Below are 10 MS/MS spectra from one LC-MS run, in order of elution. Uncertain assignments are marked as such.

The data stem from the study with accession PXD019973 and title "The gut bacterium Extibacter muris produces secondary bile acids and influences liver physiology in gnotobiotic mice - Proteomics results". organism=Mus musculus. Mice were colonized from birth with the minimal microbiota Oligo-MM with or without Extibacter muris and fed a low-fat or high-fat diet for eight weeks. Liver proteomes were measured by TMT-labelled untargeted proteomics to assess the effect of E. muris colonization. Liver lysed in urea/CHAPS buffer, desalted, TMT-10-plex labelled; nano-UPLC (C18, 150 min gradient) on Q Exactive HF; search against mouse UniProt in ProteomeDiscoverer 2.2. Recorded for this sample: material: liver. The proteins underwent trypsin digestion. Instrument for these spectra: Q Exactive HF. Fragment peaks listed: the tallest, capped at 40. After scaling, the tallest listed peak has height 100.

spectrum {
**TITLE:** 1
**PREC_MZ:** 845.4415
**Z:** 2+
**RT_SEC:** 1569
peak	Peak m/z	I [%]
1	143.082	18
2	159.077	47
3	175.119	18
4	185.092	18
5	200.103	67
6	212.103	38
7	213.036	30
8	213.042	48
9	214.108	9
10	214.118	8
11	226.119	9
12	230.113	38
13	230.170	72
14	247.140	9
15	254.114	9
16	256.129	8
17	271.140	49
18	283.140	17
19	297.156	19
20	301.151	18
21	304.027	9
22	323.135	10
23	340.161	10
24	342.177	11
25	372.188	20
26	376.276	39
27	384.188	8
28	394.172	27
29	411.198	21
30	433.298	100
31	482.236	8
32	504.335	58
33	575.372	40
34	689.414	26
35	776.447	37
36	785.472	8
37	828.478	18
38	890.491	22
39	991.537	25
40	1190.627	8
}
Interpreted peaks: 376.276 -> y1 | 433.298 -> y2 | 504.335 -> y3 | 575.372 -> y4 | 689.414 -> y5 | 776.447 -> y6 | 890.491 -> y7 | 991.537 -> y8 | 1190.627 -> y10 | 159.077 -> b2 | 230.113 -> b3 | 212.103 -> b3-H2O | 340.161 -> b4-H2O | 411.198 -> b5-H2O | 482.236 -> b6-H2O | 143.082 -> int AA | 200.103 -> int AQ | 214.118 -> int AAA | 271.140 -> int AAQ | 283.140 -> int AQT-H2O | 301.151 -> int AQT | 342.177 -> int AAQA | 372.188 -> int AAQT | 230.170 -> whole tag
Potential peptides:
1. SAAQAAAQTNSNAAGK(+229.16) (95%)
Formula: C65[13C]4H117N22[15N]O26
Theoretical neutral mass: 1688.8645 Da
Intensity explained: 76%
Protein: SERPINE1 mRNA-binding protein 1 (Serbp1, Q9CY58)

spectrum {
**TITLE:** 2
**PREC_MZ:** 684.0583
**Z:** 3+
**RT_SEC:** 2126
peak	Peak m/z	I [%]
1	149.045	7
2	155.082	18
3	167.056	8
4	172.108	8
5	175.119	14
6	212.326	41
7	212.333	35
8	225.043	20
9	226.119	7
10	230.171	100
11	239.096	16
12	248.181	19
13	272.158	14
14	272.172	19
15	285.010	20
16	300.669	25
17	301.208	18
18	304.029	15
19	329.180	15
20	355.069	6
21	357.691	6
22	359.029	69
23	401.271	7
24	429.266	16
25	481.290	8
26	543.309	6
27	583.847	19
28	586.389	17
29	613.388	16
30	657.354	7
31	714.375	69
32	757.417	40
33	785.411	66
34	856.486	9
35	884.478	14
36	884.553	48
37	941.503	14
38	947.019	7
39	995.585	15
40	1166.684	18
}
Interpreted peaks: 175.119 -> y1 | 272.172 -> y2 | 884.553 -> y6 | 1166.684 -> y9 | 583.847 -> y9++ | 301.208 -> b1 | 429.266 -> b3 | 543.309 -> b5 | 657.354 -> b7 | 714.375 -> b8 | 785.411 -> b9 | 884.478 -> b10 | 941.503 -> b11 | 995.585 -> y7-NH3 | 401.271 -> a3 | 757.417 -> a9 | 856.486 -> a10 | 613.388 -> int PSAK(+229.16) | 230.171 -> whole tag
Potential peptides:
1. (+229.16)-AGAGGGGGAVGPQPSAK(+229.16)PR (99%)
Formula: C82[13C]8H150N26[15N]2O26
Theoretical neutral mass: 2049.1485 Da
Intensity explained: 57%
Protein: Centromere protein V (Cenpv, Q9CXS4)

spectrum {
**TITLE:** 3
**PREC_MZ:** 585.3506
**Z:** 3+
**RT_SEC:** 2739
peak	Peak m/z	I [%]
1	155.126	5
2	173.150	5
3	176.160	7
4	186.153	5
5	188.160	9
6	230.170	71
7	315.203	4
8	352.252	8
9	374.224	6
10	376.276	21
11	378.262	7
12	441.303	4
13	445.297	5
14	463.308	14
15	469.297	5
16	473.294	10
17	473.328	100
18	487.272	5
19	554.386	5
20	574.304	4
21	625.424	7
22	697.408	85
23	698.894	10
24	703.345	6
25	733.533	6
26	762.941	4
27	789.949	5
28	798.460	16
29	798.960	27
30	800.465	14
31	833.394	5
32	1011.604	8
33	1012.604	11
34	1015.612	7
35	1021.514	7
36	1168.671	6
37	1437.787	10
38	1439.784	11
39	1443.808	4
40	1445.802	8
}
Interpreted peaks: 376.276 -> y1 | 733.533 -> y2 | 1168.671 -> y6 | 374.224 -> b2 | 473.294 -> b3 | 1021.514 -> b8 | 445.297 -> a3 | 230.170 -> whole tag
Potential peptides:
1. (+229.16)-GSVLPNSDK(+229.16)K(+229.16) plus a sodium ion in place of a proton (+21.982 Da), site not determined (40%)

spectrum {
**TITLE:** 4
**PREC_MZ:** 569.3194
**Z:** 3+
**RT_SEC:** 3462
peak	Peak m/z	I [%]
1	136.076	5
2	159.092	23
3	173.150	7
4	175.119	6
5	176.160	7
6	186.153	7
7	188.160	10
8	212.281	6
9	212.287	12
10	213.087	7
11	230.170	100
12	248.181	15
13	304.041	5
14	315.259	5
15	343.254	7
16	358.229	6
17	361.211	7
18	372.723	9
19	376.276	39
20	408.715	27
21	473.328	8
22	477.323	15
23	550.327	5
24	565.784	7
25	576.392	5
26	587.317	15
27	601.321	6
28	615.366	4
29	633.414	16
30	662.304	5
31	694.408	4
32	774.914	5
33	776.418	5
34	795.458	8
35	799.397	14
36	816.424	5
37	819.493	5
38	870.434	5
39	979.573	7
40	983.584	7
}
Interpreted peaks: 376.276 -> y1 | 477.323 -> y2 | 576.392 -> y3 | 633.414 -> y4 | 819.493 -> y5 | 361.211 -> b1 | 816.424 -> b5 | 408.715 -> b5++ | 565.784 -> b8++ | 587.317 -> b3-NH3 | 799.397 -> b5-NH3 | 870.434 -> b6-NH3 | 159.092 -> imm. W | 230.170 -> whole tag
Potential peptides:
1. (+229.16)-MSRPDAWGVTK(+229.16) (99%)
Formula: C70[13C]8H126N18[15N]2O20S
Theoretical neutral mass: 1704.9387 Da
Intensity explained: 61%
Protein: Betaine--homocysteine S-methyltransferase 1 (Bhmt, O35490)
Termini: one end was not made by the enzyme

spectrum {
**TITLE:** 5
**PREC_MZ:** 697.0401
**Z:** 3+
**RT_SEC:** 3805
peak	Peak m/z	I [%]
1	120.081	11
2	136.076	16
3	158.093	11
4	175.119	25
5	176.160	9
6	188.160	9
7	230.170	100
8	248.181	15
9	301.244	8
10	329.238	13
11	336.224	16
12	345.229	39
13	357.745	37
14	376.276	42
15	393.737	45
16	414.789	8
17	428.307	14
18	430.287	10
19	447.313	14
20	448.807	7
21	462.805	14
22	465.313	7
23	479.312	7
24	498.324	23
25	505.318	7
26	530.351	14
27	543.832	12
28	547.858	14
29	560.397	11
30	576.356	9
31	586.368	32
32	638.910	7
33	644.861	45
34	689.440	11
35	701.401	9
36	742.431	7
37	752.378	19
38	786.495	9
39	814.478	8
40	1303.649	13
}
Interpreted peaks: 175.119 -> y1 | 586.368 -> y5 | 701.401 -> y6 | 814.478 -> y7 | 1303.649 -> y12 | 329.238 -> b1 | 428.307 -> b2 | 336.224 -> b4++ | 393.737 -> b5++ | 752.378 -> b12++ | 158.093 -> y1-NH3 | 301.244 -> a1 | 230.170 -> whole tag
Potential peptides:
1. (+229.16)-VVSRN(+0.98)GESSELDLQGIR (99%)
Formula: C84[13C]4H150N25[15N]O32
Theoretical neutral mass: 2088.1014 Da
Intensity explained: 43%
Protein: Protein canopy homolog 2 (Cnpy2, Q9QXT0)

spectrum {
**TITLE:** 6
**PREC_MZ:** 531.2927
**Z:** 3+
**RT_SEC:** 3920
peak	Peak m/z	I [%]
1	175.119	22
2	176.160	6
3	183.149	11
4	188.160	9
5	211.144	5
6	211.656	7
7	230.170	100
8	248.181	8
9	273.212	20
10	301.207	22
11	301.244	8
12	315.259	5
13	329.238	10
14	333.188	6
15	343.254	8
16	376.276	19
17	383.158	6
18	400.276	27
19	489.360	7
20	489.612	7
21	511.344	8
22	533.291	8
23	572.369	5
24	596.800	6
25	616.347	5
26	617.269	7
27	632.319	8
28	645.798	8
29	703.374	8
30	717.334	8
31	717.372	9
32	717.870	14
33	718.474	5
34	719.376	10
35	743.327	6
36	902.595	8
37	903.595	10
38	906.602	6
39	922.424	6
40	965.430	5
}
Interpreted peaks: 175.119 -> y1 | 333.188 -> y3 | 703.374 -> y6 | 596.800 -> y11++ | 632.319 -> y12++ | 329.238 -> b1 | 400.276 -> b2 | 965.430 -> y9-NH3 | 301.244 -> a1 | 230.170 -> whole tag
Potential peptides:
1. (+229.16)-VAPLGAELQESAR with a sodium ion in place of a proton (+21.982 Da) (unlocalised) (40%)

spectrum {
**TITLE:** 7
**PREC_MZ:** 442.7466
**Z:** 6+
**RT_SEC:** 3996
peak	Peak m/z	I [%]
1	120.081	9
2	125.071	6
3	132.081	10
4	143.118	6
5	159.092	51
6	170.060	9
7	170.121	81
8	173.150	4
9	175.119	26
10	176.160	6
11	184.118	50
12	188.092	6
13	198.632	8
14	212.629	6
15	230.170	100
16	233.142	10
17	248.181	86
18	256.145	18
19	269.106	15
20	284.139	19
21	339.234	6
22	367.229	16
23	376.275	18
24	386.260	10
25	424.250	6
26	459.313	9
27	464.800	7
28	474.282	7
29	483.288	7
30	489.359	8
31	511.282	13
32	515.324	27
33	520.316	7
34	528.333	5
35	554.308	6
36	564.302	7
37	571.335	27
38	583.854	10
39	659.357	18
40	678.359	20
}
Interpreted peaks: 175.119 -> y1 | 367.229 -> b1 | 184.118 -> b1++ | 424.250 -> b2 | 212.629 -> b2++ | 511.282 -> b3 | 256.145 -> b3++ | 339.234 -> a1 | 483.288 -> a3 | 159.092 -> imm. W | 230.170 -> whole tag
Potential peptides:
1. (+229.16)-HGSWGSGLNMHTK(+229.16)PWIRAR selected as M+2 (30%)

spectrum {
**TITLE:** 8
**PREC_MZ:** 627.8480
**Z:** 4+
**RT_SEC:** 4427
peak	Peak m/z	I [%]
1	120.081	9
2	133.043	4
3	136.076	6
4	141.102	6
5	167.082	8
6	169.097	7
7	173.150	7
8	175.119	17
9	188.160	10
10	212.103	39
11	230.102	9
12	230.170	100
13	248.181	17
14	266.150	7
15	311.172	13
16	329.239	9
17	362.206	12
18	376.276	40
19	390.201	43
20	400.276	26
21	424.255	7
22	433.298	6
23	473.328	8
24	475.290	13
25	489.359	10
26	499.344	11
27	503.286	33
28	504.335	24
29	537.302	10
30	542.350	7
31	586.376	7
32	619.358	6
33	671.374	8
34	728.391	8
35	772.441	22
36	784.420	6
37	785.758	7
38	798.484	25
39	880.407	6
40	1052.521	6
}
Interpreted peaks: 376.276 -> y1 | 504.335 -> y2 | 619.358 -> y3 | 1052.521 -> y7 | 537.302 -> y10+++ | 390.201 -> b1 | 503.286 -> b2 | 671.374 -> b4 | 362.206 -> a1 | 475.290 -> a2 | 133.043 -> imm. C(cam) | 230.170 -> whole tag
Potential peptides:
1. (+229.16)-C(+57.02)IPALDSLK(+229.16)PANEDQK(+229.16) with a sodium ion in place of a proton (+21.982 Da) (unlocalised) (90%)
Protein: 60 kDa heat shock protein, mitochondrial (Hspd1, P63038)

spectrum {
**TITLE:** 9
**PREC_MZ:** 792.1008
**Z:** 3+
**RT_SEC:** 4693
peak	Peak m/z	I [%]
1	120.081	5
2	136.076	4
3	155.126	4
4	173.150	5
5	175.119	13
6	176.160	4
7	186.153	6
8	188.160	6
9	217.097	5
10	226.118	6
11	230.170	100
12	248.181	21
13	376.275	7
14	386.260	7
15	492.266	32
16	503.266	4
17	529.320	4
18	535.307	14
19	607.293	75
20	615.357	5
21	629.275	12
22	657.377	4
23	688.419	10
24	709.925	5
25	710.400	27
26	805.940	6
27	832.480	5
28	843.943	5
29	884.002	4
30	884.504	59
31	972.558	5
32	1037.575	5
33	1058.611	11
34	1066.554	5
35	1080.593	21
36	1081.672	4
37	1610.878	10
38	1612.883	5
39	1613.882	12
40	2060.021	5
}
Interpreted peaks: 688.419 -> y4 | 1037.575 -> y7 | 884.504 -> y11++ | 492.266 -> b2 | 607.293 -> b3 | 843.943 -> b10++ | 120.081 -> imm. F | 230.170 -> whole tag
Potential peptides:
1. (+229.16)-FDDPK(+229.16)FEVIDK(+229.16)PQS + a sodium ion in place of a proton (+21.982 Da) (site open) (40%)

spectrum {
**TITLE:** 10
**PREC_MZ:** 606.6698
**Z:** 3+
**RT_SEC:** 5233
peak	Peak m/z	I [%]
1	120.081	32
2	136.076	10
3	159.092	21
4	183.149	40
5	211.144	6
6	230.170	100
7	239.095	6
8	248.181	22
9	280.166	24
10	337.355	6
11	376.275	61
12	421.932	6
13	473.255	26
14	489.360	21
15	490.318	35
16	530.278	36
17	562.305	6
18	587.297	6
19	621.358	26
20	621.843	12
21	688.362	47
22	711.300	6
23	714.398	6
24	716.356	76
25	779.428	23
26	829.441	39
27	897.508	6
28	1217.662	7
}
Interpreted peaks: 376.275 -> y1 | 490.318 -> y2 | 621.358 -> y3 | 779.428 -> y5 | 473.255 -> b2 | 530.278 -> b3 | 716.356 -> b4 | 829.441 -> b5 | 688.362 -> a4 | 183.149 -> int LP-CO | 211.144 -> int LP | 159.092 -> imm. W | 230.170 -> whole tag
Potential peptides:
1. (+229.16)-QN(+0.98)GWLPISAMNK(+229.16) (98%)
Formula: C76[13C]8H134N18[15N]2O22S
Theoretical neutral mass: 1816.9911 Da
Intensity explained: 75%
Protein: NADH dehydrogenase [ubiquinone] flavoprotein 2, mitochondrial (Ndufv2, Q9D6J6)